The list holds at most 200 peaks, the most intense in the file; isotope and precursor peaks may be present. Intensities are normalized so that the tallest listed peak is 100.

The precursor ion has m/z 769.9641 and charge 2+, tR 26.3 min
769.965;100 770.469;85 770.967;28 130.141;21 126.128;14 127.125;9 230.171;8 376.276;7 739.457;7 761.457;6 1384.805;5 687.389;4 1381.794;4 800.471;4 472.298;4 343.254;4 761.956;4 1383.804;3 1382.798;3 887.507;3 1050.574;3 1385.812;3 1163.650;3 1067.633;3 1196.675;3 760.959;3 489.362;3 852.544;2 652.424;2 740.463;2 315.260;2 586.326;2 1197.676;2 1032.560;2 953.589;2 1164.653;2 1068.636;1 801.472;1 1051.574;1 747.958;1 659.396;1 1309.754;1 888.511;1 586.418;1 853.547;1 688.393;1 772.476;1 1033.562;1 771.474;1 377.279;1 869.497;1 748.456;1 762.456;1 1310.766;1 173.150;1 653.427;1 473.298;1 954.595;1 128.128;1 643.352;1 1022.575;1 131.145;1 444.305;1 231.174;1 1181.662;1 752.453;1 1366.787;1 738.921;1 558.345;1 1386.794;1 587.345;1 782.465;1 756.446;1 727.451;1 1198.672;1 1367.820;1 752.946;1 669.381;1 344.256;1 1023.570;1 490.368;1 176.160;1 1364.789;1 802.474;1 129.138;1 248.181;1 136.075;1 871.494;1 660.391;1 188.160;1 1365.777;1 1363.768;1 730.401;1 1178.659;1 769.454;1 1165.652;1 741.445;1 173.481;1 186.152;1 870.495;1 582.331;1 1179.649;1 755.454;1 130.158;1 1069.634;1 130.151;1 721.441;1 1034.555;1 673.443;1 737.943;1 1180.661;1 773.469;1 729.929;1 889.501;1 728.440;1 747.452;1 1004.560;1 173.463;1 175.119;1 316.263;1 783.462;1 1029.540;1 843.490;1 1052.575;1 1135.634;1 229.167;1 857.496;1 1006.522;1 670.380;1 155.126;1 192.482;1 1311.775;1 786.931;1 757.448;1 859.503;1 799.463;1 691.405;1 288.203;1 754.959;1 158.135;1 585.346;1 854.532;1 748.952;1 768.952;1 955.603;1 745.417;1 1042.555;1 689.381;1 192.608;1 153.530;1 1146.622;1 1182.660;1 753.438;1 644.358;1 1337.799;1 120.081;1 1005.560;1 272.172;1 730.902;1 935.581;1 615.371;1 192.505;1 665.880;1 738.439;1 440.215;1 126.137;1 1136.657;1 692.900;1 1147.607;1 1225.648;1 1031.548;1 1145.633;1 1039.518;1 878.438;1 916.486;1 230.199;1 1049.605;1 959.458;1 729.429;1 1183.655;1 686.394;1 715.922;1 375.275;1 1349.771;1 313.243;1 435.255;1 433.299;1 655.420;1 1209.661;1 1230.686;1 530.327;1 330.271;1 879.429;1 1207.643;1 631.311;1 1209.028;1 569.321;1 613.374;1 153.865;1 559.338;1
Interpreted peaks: y1 +K[TMT6plex] at 376.276; y2 +I at 489.362; y3 +Y at 652.424; y4 +S at 739.457; y5 +I at 852.544; y6 +T at 953.589; y7 +N at 1067.633; y8 +E at 1196.675; b1 +[TMT6plex]-L at 343.254; b2 +E at 472.298; b4 +NT at 687.389; b5 +I at 800.471; b6 +S at 887.507; b7 +Y at 1050.574; b8 +I at 1163.650; y4-H2O at 721.441; y6-H2O at 935.581; y8-H2O at 1178.659; b4-H2O at 669.381; b5-H2O at 782.465; b6-H2O at 869.497; b7-H2O at 1032.560; b8-H2O at 1145.633; b8-NH3 at 1146.622; a1 at 315.260; a2 at 444.305; a3 at 558.345; a4 at 659.396; a5 at 772.476; a7 at 1022.575; precursor-H2O²⁺ at 760.959; precursor-NH3²⁺ at 761.457; precursor²⁺ at 769.965; Y immonium at 136.075; whole tag at 230.171; reporter at 126.128; reporter at 127.125; reporter at 128.128; reporter at 129.138; reporter at 130.141; reporter at 131.145; whole tag M+1 at 231.174; a1 M+1 at 316.263; b1 M+1 at 344.256; y1 M+1 at 377.279; b2 M+1 at 473.298; y2 M+1 at 490.368; y3 M+1 at 653.427; b4-H2O M+1 at 670.380; b4 M+1 at 688.393; y4 M+1 at 740.463; precursor-NH3²⁺ M+1 at 761.956; precursor-NH3²⁺ M+2 at 762.456; precursor²⁺ M+1 at 770.469; precursor²⁺ M+2 at 770.967; precursor²⁺ M+3 at 771.474; b5-H2O M+1 at 783.462; b5 M+1 at 801.472; b5 M+2 at 802.474; y5 M+1 at 853.547; b6-H2O M+1 at 870.495; b6 M+1 at 888.511; y6 M+1 at 954.595; y6 M+2 at 955.603; a7 M+1 at 1023.570; b7-H2O M+1 at 1033.562; b7 M+1 at 1051.574; b7 M+2 at 1052.575; y7 M+1 at 1068.636; y7 M+2 at 1069.634; b8 M+1 at 1164.653; b8 M+2 at 1165.652; y8 M+1 at 1197.676; y8 M+2 at 1198.672
Interpretation: [TMT6plex]-LENTISYIK[TMT6plex]
Probability: 99%
PTMs: a TMT 6/10/11-plex tag on the N-terminus and a TMT 6/10/11-plex tag on K9
Matched intensity: 87%
Cleavages seen: 8 of 8
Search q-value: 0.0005
Protein: Uncharacterized protein (CHLRE_09g405050v5, A0A2K3DCJ3)
Position in protein: 182-190
Protein's organism: Chlamydomonas reinhardtii

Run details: The sample comes from Chlamydomonas reinhardtii. Experimental condition: material: extracellular vesicles from culture medium. Enzymatic digestion was performed using trypsin. Fragment spectra were generated by HCD and measured on Orbitrap Fusion.